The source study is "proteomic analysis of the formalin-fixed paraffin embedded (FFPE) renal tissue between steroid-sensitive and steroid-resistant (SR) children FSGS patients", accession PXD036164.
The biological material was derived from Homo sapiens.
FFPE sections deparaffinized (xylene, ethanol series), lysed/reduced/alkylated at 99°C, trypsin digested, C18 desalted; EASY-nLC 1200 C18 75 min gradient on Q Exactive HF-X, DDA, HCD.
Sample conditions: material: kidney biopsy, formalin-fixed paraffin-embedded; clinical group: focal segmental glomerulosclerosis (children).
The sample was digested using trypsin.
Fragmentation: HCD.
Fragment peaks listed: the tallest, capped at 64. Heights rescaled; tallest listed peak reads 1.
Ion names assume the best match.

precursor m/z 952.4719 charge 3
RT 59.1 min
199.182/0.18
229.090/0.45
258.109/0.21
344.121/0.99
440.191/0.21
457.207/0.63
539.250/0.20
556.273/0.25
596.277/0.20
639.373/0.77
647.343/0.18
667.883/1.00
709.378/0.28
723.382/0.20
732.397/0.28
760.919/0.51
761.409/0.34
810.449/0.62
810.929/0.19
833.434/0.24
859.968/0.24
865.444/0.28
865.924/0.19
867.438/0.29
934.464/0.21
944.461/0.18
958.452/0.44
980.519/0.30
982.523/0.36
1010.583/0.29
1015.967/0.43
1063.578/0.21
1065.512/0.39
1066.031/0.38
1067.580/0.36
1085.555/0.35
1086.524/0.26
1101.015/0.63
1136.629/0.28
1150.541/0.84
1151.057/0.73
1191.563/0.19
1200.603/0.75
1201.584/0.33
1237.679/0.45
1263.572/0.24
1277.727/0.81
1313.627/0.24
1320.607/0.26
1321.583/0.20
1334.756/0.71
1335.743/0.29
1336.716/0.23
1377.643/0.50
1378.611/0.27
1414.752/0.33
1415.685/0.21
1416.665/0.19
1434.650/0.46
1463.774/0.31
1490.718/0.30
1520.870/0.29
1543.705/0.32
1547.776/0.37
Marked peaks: y5 (647.343) | y9 (1085.555) | y11 (1313.627) | y17²⁺ (958.452) | y18²⁺ (1015.967) | y19²⁺ (1065.512) | y20²⁺ (1101.015) | y21²⁺ (1150.541) | b2 (229.090) | b3 (344.121) | b4 (457.207) | b5 (556.273) | y22-NH3²⁺ (1191.563) | b5-NH3 (539.250)
Top candidate: NNDLVVAVN(deam)GESVETLDHDSVVEMIR, low
Measured neutral mass: 2854.394 Da